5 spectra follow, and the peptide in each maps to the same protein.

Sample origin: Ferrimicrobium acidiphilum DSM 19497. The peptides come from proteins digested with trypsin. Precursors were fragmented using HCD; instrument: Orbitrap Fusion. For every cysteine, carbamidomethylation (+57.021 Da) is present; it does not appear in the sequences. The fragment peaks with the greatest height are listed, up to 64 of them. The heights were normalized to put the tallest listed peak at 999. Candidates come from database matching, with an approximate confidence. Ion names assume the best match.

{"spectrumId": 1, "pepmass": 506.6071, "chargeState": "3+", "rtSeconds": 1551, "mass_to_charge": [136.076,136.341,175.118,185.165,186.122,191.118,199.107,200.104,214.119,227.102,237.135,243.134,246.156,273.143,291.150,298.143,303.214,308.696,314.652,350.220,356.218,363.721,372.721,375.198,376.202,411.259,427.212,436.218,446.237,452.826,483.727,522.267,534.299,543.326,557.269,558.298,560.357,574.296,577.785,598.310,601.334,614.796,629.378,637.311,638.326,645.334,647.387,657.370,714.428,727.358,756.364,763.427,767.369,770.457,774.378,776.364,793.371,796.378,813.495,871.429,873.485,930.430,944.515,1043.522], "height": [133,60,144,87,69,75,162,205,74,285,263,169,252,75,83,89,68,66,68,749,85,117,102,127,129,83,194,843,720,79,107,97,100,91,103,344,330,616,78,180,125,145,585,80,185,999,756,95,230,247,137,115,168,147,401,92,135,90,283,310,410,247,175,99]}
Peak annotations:
* 175.118 = y1
* 246.156 = y2
* 375.198 = y3
* 446.237 = y4
* 574.296 = y5
* 645.334 = y6
* 774.378 = y7
* 871.429 = y8
* 436.218 = y8(2+)
* 237.135 = b2
* 350.220 = b3
* 560.357 = b5
* 647.387 = b6
* 372.721 = b7(2+)
* 873.485 = b8
* 944.515 = b9
* 557.269 = y5-NH3
* 756.364 = y7-H2O
* 427.212 = y8-H2O(2+)
* 629.378 = b6-H2O
* 363.721 = b7-H2O(2+)
* 199.107 = PE-CO internal
* 200.104 = AQ internal
* 227.102 = PE internal
* 298.143 = PEA internal
* 411.259 = LPLS internal
Candidates:
  VHLPLSPEAQAEAR - 99%

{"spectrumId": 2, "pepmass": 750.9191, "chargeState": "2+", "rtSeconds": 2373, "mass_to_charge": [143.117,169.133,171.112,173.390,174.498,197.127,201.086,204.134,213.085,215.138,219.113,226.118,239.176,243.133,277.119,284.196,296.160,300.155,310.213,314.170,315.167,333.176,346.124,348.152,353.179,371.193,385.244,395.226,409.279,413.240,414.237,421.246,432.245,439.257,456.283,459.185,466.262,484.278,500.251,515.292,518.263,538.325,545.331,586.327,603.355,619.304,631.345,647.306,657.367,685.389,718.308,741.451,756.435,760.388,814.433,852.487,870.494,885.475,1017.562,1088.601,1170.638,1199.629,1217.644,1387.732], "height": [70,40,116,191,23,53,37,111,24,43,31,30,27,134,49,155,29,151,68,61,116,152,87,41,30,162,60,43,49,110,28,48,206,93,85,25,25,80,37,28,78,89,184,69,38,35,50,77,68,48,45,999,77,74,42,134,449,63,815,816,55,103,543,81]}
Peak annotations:
* 204.134 = y2
* 333.176 = y3
* 432.245 = y4
* 545.331 = y5
* 741.451 = y7
* 870.494 = y8
* 1017.562 = y9
* 1088.601 = y10
* 1217.644 = y11
* 171.112 = b2
* 284.196 = b3
* 413.240 = b4
* 484.278 = b5
* 631.345 = b6
* 760.388 = b7
* 315.167 = y3-H2O
* 414.237 = y4-H2O
* 852.487 = y8-H2O
* 1199.629 = y11-H2O
* 395.226 = b4-H2O
* 466.262 = b5-H2O
* 143.117 = a2
* 385.244 = a4
* 456.283 = a5
* 603.355 = a6
* 169.133 = PV-CO internal
* 197.127 = PV internal
* 201.086 = Q[+0.9840]A internal
* 215.138 = IQ[+0.9840]-CO internal
* 219.113 = AF internal
* 243.133 = IQ[+0.9840] internal
* 277.119 = FE internal
* 300.155 = GIQ[+0.9840] internal
* 310.213 = PVL internal
* 314.170 = IQ[+0.9840]A internal
* 371.193 = GIQ[+0.9840]A internal
* 409.279 = PVLV internal
* 439.257 = EPVL internal
* 538.325 = PVLVE internal
Candidates:
  LGIQ[+0.9840]AFEPVLVEGK - 99%

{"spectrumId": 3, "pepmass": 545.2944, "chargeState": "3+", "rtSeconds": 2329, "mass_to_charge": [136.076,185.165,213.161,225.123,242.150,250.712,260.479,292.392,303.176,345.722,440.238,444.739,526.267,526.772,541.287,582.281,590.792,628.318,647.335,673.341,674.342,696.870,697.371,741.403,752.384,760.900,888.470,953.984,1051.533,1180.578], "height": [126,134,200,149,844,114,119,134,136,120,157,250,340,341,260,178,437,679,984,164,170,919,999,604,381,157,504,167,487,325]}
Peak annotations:
* 303.176 = y3
* 440.238 = y4
* 541.287 = y5
* 628.318 = y6
* 741.403 = y7
* 888.470 = y8
* 444.739 = y8(2+)
* 1051.533 = y9
* 526.267 = y9(2+)
* 1180.578 = y10
* 590.792 = y10(2+)
* 647.335 = y11(2+)
* 696.870 = y12(2+)
* 760.900 = y13(2+)
* 242.150 = b2
* 582.281 = y10-NH3(2+)
* 752.384 = y13-NH3(2+)
* 225.123 = b2-NH3
* 185.165 = VL-CO internal
* 213.161 = VL internal
* 136.076 = Imm-Y
* 526.772 = y9(2+)+i
* 697.371 = y12(2+)+i
Candidates:
  LQVLEYFLSTHGAR - 99%

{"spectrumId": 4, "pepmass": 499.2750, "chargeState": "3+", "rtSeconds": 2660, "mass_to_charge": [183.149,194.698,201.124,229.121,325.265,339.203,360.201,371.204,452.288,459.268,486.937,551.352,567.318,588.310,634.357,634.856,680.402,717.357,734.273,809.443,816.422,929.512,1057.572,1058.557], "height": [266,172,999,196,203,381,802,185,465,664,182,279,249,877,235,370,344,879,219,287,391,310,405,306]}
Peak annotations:
* 360.201 = y3
* 459.268 = y4
* 588.310 = y5
* 717.357 = y6
* 816.422 = y7
* 929.512 = y8
* 1057.572 = y10
* 634.357 = y12(2+)
* 229.121 = b2
* 567.318 = b6
* 680.402 = b7
* 201.124 = a2
* 339.203 = PIGA internal
* 452.288 = PIGAI internal
Candidates:
  N[+0.9840]LPIGAIVEEVANR - 90%

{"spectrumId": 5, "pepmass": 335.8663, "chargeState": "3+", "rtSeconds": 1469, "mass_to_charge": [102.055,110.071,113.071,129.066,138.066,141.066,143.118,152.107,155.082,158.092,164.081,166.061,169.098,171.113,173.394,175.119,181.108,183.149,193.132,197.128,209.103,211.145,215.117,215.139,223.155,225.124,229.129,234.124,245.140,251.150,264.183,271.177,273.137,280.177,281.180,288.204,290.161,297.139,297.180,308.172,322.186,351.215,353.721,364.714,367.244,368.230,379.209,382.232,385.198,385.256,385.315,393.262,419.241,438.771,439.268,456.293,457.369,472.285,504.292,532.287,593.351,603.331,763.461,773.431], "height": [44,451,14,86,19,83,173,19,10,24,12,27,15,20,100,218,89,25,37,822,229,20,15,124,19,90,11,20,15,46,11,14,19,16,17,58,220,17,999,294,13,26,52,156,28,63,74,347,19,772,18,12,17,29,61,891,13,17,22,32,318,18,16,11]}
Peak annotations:
* 175.119 = y1
* 288.204 = y2
* 385.256 = y3
* 193.132 = y3(2+)
* 456.293 = y4
* 593.351 = y5
* 297.180 = y5(2+)
* 353.721 = y6(2+)
* 763.461 = y7
* 382.232 = y7(2+)
* 438.771 = y8(2+)
* 158.092 = y1-NH3
* 271.177 = y2-NH3
* 367.244 = y3-H2O
* 368.230 = y3-NH3
* 439.268 = y4-NH3
* 225.124 = b2-H2O
* 532.287 = b5-H2O
* 102.055 = a1
* 215.139 = a2
* 143.118 = LG-CO internal
* 169.098 = AP internal
* 171.113 = LG internal
* 181.108 = HA-CO internal
* 183.149 = PI-CO internal
* 209.103 = HA internal
* 211.145 = PI internal
* 223.155 = LH-CO internal
* 251.150 = LH internal
* 308.172 = GLH internal
* 322.186 = LHA internal
* 379.209 = GLHA internal
* 419.241 = LHAP internal
* 110.071 = Imm-H
Candidates:
  ELGLHAPIR - 99%

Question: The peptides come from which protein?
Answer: DNA-directed RNA polymerase subunit beta' (rpoC, A0A0D8FX28).

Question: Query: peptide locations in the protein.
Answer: LGIQAFEPVLVEGK (526-539), VHLPLSPEAQAEAR (562-575), ELGLHAPIR (635-643), NLPIGAIVEEVANR (684-697), LQVLEYFLSTHGAR (840-853).

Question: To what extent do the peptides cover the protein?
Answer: The protein has 1281 residues and they cover 65 of them (5%).